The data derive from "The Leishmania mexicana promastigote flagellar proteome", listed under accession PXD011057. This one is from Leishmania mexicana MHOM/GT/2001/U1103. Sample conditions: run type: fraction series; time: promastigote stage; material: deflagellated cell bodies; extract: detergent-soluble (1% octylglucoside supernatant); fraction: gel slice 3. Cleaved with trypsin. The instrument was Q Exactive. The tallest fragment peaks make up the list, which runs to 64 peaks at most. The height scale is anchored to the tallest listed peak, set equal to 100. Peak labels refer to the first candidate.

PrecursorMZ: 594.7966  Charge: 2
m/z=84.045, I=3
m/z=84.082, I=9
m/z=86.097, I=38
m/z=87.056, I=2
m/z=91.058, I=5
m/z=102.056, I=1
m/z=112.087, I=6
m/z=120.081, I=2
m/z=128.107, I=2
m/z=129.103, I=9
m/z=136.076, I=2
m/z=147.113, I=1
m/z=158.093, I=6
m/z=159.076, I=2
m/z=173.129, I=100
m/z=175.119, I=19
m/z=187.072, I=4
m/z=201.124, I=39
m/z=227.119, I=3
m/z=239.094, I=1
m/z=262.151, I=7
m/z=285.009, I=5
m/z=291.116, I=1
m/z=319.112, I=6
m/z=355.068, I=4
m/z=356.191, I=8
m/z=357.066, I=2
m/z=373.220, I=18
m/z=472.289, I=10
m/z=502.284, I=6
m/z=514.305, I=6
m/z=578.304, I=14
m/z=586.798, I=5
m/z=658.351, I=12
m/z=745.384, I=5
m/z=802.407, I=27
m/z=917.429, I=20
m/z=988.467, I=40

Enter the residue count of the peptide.
It has 12 residues.

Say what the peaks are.
y1 +R	175.119
y3 +PT	373.220
y4 +V	472.289
y6 +GE	658.351
y7 +S	745.384
y8 +G	802.407
y9 +D	917.429
y10 +A	988.467
b2 +SI	201.124
y1-NH3	158.093
y3-NH3	356.191
a2	173.129
internal-AD-CO	159.076
internal-AD	187.072
E-H2O immonium	84.045
L/I immonium	86.097
E immonium	102.056
R-NH3 immonium	112.087

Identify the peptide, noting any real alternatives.
SIADGSGEVPTR
Match probability: 99%

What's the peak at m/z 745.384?
That peak, m/z 745.384, is y7: the last 7 residues (SGEVPTR), charge 1+.

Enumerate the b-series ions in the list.
b2.